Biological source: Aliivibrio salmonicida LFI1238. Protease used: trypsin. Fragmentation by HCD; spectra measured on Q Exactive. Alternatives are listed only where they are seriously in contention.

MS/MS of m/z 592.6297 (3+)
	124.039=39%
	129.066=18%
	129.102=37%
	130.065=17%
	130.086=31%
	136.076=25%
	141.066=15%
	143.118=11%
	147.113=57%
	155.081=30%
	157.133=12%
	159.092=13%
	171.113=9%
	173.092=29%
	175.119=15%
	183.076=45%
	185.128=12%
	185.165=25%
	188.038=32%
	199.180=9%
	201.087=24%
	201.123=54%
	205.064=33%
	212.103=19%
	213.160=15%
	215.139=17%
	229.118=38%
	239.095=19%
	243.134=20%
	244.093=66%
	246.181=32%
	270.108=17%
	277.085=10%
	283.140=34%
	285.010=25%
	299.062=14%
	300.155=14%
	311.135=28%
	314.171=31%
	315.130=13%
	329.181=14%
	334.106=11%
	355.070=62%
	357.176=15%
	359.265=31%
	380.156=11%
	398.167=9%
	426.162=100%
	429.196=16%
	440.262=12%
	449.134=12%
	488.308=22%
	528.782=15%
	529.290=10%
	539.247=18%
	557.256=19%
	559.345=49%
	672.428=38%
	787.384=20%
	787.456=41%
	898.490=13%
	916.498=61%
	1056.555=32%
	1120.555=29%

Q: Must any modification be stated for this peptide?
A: Yes, the peptide has oxidation on M9.

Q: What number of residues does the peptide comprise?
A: The peptide has 17 residues.

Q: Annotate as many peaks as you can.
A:
129.07,AG internal
129.10,y1-H2O
130.09,y1-NH3
147.11,y1
157.13,LA-CO internal
173.09,a2
183.08,b2-H2O
185.13,LA internal
185.17,LV-CO internal
201.09,b2
201.12,DL-CO internal
205.06,GM(ox) internal
213.16,LV internal
215.14,EL-CO internal
229.12,DL internal
243.13,EL internal
244.09,GAD internal
246.18,y2
277.09,M(ox)E internal
300.16,ADL internal
311.14,b4-H2O
314.17,LAE internal
315.13,AGAD internal
334.11,GM(ox)E internal
357.18,GADL internal
359.27,y3
426.16,b5-H2O
429.20,EDLA internal
449.13,GM(ox)ED internal
488.31,y4
539.25,b6-H2O
557.26,b6
559.35,y5
672.43,y6
787.46,y7
898.49,y8-H2O
916.50,y8
1056.56,y10-CH4SO
1120.56,y10

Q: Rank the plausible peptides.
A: EAGADLVGM(ox)EDLAELVK
Probability correct: 99%

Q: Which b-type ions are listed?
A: b2 and b6.

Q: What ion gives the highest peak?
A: The ion at m/z 426.162 is b5-H2O, corresponding to the first 5 residues (EAGAD), charge 1+ after loss of water.

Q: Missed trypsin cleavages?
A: Count: 0.

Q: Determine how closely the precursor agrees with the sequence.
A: +0.8 ppm, based on a calculated m/z of 592.6292.